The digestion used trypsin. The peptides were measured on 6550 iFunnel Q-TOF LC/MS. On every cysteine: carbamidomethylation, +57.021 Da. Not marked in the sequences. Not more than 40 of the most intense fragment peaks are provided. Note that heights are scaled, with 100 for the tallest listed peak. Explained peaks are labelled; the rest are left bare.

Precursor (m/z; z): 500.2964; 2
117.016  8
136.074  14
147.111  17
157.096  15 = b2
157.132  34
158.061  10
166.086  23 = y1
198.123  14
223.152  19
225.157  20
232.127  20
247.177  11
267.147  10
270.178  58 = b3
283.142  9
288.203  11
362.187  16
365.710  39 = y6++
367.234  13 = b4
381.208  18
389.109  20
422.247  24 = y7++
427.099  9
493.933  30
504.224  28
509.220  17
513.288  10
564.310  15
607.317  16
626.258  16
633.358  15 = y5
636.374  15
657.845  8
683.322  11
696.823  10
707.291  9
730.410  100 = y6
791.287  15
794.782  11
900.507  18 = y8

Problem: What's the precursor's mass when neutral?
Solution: Neutral mass: 998.578 Da; formula: (m/z − 1.00728) × 2.

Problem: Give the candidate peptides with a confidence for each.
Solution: VGLPPLEKF
Match probability: 0.98
Runners-up: none close